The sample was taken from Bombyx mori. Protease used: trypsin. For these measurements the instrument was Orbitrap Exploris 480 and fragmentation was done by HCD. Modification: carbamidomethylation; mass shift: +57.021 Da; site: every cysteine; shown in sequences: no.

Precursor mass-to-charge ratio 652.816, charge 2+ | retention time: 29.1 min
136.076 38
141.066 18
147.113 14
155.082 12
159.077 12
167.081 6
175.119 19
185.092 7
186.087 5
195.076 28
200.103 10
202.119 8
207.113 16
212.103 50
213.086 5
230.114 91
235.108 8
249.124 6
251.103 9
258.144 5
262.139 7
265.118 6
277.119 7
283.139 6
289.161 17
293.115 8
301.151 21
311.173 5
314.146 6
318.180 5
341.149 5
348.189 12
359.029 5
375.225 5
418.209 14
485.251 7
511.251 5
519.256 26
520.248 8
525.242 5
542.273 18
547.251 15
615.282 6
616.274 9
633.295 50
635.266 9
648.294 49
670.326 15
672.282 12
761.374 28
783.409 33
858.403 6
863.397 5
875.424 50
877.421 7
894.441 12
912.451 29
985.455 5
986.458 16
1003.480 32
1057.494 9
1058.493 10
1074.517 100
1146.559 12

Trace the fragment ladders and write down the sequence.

Precursor at m/z 652.816 and 2+, hence neutral mass 1303.617 Da.

Reading from the C-terminal end, the y series starts at water plus a proton (19.018):
y1 147.113: +128.095 = K
y3 348.189: +201.076 = possibly N + S (order not shown)
y4 485.251: +137.062 = H
y5 542.273: +57.022 = G
y6 670.326: +128.053 = Q
y7 783.409: +113.083 = L/I
y8 912.451: +129.042 = E
y10 1146.559: +234.108 = possibly A + Y, or F + S, or H + P (order not shown)
Mass difference, last y ion to MH+: 158.07 = possibly A + S, or G + T (order not shown)

b ladder as read from the N-terminus, with a proton (1.007) as the base:
b2 159.077: +158.070 = possibly A + S, or G + T (order not shown)
b3 230.114: +71.037 = A

Across the two ladders, b 230.114 to the complement of y 912.451: 163.07 = Y

That gives <158.070>AYELQGH<201.076>K; these steps do not settle the rest. Leu and Ile weigh the same, so both are written L.

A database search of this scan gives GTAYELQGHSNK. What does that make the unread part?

158.070 = GT (calculated 158.069)
201.076 = SN (calculated 201.075)
Total: 1303.616 Da calculated, 1303.617 Da from the precursor.

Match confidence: 99%
Peak annotations:
  136.076 immonium Y
  141.066 b2-H2O
  147.113 y1
  159.077 b2
  202.119 a3
  212.103 b3-H2O
  230.114 b3
  348.189 y3
  485.251 y4
  525.242 y5-NH3
  542.273 y5
  670.326 y6
  783.409 y7
  894.441 y8-H2O
  912.451 y8
  1057.494 y9-H2O
  1058.493 y9-NH3
  1146.559 y10
Probably mixed in: TQAQNLTEENR, charge 2, m/z 652.32; its peaks: y1 175.119, y2 289.161, b3 301.151, y3 418.209, y4 547.251, y5 648.294, y7 875.424, y8 1003.480, y9 1074.517